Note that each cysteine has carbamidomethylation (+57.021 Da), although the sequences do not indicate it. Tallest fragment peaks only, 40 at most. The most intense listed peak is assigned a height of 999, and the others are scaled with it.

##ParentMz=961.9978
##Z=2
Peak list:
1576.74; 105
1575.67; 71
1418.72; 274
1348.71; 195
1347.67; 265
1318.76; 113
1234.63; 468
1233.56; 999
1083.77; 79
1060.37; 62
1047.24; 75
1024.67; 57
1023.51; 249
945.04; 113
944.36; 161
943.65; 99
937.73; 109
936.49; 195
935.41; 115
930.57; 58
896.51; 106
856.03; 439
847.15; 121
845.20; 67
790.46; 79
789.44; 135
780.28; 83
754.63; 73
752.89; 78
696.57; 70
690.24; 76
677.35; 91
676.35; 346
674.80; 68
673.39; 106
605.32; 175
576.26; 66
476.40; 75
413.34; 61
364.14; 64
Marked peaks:
y5+	476.40
y6+	605.32
y7+	676.35
y8+	789.44
y9+	936.49
y10+	1023.51
y12+	1233.56
y13+	1347.67
y14+	1418.72
y16++	856.03
b5+	576.26
b6+	690.24
b12+	1318.76
y16-H2O++	847.15
y17-H2O++	896.51
b6-NH3+	673.39
y7+ iso1	677.35
y8+ iso1	790.46
y10+ iso1	1024.67
y12+ iso1	1234.63
y13+ iso1	1348.71
Top hit: LVYEANPLSFIAEQSGGK
Posterior probability: 0.99
Runners-up: none close
Modified residues: none
Elemental formula: C87H135N21O28
Monoisotopic mass: 1921.9785 Da
Precursor mass error: +1.3 ppm
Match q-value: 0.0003
Source protein: fructose-bisphosphatase (KP509_15G024400, A0A8T2T5I1)
Position in protein: 342-359
Taxon: Ceratopteris richardii
Residues the ladder does not order: L1-V2, Y3-E4, P7-L8, Q14-K18

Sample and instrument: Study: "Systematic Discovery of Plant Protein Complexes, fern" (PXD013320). The sample under study is from Ceratopteris richardii. Sample details: run type: fraction series; material: frond extract; extract: native extract, size exclusion chromatography. The digest was prepared with trypsin. Spectrometer: Orbitrap Fusion. The fragment scans are low resolution (about ±0.5 m/z).